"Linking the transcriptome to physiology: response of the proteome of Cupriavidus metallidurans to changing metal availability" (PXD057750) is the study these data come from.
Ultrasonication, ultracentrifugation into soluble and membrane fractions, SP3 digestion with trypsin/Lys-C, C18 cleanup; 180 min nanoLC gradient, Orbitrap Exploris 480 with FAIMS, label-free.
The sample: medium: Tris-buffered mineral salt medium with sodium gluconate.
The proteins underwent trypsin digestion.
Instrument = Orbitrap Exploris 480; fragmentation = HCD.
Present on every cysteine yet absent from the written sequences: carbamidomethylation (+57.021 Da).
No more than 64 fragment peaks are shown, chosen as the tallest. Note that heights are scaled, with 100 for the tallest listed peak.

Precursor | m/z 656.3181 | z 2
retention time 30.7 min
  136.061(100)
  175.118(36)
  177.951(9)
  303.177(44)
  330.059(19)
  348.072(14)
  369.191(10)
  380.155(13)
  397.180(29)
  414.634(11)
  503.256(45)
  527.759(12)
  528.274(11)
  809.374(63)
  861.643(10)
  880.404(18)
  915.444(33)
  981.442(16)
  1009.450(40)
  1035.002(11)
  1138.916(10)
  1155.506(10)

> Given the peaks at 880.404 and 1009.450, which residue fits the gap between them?
A residue mass of 129.043, that of glutamate (E), matches the observed gap of 129.046.

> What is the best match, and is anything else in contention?
[-17.0265]-QERPSLDAEQR
Confidence: almost certain, 99%
Competing matches: -

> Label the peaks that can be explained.
175.12 = y1, 303.18 = y2, 503.26 = y4, 915.44 = y8, 397.18 = b3, 809.37 = b7, 880.40 = b8, 1009.45 = b9, 527.76 = y9-NH3 2+, 380.16 = b3-NH3, 369.19 = a3

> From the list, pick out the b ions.
b3, b7, b8 and b9.

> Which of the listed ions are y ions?
y1, y2, y4 and y8.

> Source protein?
DUF3460 domain-containing protein (Rmet_6558, D3DXZ4), residues 17 to 27.

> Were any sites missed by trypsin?
No, none.